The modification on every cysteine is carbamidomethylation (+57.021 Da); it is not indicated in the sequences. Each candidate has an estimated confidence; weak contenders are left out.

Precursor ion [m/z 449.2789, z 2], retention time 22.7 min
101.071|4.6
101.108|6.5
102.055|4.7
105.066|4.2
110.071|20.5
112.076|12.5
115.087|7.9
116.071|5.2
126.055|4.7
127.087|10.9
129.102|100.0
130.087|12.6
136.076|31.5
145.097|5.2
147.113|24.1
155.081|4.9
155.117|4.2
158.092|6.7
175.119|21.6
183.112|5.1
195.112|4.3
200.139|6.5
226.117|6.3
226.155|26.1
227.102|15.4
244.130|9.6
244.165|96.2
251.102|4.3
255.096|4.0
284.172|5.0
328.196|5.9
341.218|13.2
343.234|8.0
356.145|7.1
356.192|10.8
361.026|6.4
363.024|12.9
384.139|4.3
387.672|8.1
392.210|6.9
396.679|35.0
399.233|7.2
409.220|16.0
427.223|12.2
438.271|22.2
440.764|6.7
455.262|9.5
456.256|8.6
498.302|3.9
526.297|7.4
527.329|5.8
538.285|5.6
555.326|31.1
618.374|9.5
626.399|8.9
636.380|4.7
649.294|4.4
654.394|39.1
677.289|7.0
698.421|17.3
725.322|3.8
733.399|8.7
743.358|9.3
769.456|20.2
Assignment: KAGAGAVVPK, probability 0.99
Mods: none
Theoretical neutral mass: 896.5444 Da
Backbone bonds with an ion: 7 of 9
Species: Mus musculus
Observed mass: 896.543 Da
Fragment assignments:
- a1, 101.108
- y1-H2O, 129.102
- y1-NH3, 130.087
- y1, 147.113
- b2-NH3, 183.112
- b2, 200.139
- y2-H2O, 226.155
- y2, 244.165
- b4, 328.196
- y3, 343.234
- prec-NH3++, 440.764
- b6, 456.256
- a7, 527.329
- b7, 555.326
- a8, 626.399
- b8-H2O, 636.380
- b8, 654.394
- y8, 698.421
- y9, 769.456

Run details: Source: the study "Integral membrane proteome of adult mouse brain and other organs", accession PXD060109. The biological source of the sample is Mus musculus. Experimental condition: genotype: wild type; material: heart; extract: integral membrane fraction (carbonate-extracted); time: adult. The protease here was trypsin.